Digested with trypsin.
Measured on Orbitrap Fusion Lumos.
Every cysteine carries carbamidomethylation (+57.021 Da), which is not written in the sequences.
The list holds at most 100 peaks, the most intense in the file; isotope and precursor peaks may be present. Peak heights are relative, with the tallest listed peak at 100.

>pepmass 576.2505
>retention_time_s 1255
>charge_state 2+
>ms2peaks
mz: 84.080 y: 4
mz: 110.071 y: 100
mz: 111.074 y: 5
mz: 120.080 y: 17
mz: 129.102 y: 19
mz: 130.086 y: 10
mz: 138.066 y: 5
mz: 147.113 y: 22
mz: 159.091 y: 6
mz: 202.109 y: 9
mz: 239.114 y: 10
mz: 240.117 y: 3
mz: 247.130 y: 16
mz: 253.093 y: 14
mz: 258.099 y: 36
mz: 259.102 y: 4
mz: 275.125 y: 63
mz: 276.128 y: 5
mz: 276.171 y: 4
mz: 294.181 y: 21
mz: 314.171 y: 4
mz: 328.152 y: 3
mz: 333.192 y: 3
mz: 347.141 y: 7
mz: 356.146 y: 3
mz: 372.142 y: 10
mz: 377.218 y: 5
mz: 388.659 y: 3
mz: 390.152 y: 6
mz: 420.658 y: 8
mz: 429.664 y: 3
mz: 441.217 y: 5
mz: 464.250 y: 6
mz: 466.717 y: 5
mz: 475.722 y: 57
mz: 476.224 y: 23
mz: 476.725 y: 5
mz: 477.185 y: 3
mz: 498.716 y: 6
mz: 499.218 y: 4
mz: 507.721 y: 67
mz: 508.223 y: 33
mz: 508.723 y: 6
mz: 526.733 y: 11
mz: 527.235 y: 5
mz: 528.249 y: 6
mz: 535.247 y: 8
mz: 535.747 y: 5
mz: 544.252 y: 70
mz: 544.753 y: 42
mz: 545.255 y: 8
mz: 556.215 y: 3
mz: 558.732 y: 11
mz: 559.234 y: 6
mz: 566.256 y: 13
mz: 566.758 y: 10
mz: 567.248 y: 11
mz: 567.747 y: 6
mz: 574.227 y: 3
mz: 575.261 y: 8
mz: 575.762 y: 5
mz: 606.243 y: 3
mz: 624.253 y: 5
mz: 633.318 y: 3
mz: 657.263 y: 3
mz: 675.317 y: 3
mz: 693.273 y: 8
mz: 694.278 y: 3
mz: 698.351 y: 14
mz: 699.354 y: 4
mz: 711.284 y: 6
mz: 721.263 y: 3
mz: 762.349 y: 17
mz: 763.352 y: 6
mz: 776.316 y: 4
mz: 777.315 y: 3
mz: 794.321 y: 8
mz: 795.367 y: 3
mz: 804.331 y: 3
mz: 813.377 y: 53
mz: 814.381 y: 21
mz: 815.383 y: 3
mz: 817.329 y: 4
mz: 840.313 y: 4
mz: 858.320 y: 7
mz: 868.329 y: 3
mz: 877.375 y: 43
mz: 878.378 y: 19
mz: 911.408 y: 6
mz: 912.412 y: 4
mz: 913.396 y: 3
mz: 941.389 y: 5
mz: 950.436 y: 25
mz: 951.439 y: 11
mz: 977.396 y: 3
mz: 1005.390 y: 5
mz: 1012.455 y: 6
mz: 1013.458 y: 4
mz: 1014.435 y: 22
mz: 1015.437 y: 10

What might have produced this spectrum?
HHDSFSM(ox)FK
Estimated probability: 99%

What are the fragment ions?
110.071	immonium H
544.252	precursor-CH4SO++
507.721	y8++
275.125	b2
475.722	y8-CH4SO++
813.377	y7-CH4SO
877.375	y7
544.753	precursor-CH4SO++ M+1
508.223	y8++ M+1
950.436	y8-CH4SO
476.224	y8-CH4SO++ M+1
1014.435	y8
147.113	y1
294.181	y2
814.381	y7-CH4SO M+1
878.378	y7 M+1
129.102	y1-H2O
120.080	immonium F
762.349	y6
247.130	a2
253.093	int HD
698.351	y6-CH4SO
951.439	y8-CH4SO M+1
567.248	precursor-H2O++
130.086	y1-NH3
372.142	b3-H2O
1015.437	y8 M+1
693.273	b6-H2O
545.255	precursor-CH4SO++ M+2
794.321	b7-CH4SO
420.658	b7-H2O++
347.141	b6-H2O++
858.320	b7
498.716	y8-H2O++
711.284	b6
508.723	y8++ M+2
390.152	b3
464.250	y4-CH4SO
567.747	precursor-H2O++ M+1
763.352	y6 M+1
528.249	y4
377.218	y3-CH4SO
111.074	immonium H M+1
624.253	b5
441.217	y3
276.128	b2 M+1
476.725	y8-CH4SO++ M+2
941.389	b8-CH4SO
1005.390	b8
840.313	b7-H2O
699.354	y6-CH4SO M+1
276.171	y2-H2O
84.080	immonium K-NH3
499.218	y8-H2O++ M+1
675.317	y5
477.185	b4
815.383	y7-CH4SO M+2
606.243	b5-H2O
694.278	b6-H2O M+1
429.664	b7++
977.396	a8
356.146	b6++

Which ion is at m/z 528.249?
The peak at m/z 528.249 is assigned to y4, which represents the last 4 residues (SMFK), charge 1+.

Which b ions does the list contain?
b2, b3, b4, b5, b6, b7 and b8.

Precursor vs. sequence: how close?
Since the calculated m/z is 576.2506, the error works out to -0.1 ppm.